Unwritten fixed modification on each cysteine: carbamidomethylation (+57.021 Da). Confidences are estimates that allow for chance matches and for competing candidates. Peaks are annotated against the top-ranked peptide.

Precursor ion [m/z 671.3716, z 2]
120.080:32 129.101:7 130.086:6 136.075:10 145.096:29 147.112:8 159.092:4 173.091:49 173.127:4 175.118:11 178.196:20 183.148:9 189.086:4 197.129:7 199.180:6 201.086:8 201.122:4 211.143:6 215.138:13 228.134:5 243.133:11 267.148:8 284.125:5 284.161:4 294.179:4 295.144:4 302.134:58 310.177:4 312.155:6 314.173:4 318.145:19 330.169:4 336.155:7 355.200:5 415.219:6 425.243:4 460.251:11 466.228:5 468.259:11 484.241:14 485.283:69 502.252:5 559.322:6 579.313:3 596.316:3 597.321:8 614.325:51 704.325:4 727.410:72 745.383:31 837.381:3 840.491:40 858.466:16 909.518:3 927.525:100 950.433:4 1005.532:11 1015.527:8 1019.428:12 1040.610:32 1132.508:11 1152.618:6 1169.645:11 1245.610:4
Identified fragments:
| m/z | ion |
|---|---|
| 145.096 | a2 |
| 173.091 | b2 |
| 173.127 | int LS-CO |
| 175.118 | y1 |
| 197.129 | int PV |
| 201.086 | int AE |
| 201.122 | int LS |
| 215.138 | int EL-CO |
| 243.133 | int EL |
| 284.125 | b3-H2O |
| 302.134 | b3 |
| 314.173 | int AEL |
| 355.200 | y6-H2O++ |
| 415.219 | b4 |
| 468.259 | y4-NH3 |
| 484.241 | b5-H2O |
| 485.283 | y4 |
| 502.252 | b5 |
| 596.316 | y5-H2O |
| 597.321 | b6-H2O |
| 614.325 | y5 |
| 727.410 | y6 |
| 840.491 | y7 |
| 909.518 | y8-H2O |
| 927.525 | y8 |
| 1040.610 | y9 |
| 1152.618 | y10-NH3 |
| 1169.645 | y10 |
Suggested sequence: TAELSLLEPVNR - 0.99
Theoretical neutral mass: 1340.7300 Da; Intensity explained: 67%; Protein match: Protocadherin-15 (PCDH15, Q96QU1); Species: Homo sapiens; Stretches of unproven order: T1-A2, P9-N11

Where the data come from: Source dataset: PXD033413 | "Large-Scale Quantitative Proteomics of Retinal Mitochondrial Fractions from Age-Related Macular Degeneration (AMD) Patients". The sample is from Homo sapiens. Experimental condition: material: retinal pigment epithelium, organelle-enriched fraction; clinical group: early AMD (Minnesota Grading System stage 2). The enzyme used for digestion was trypsin. MS used: Orbitrap Fusion Lumos.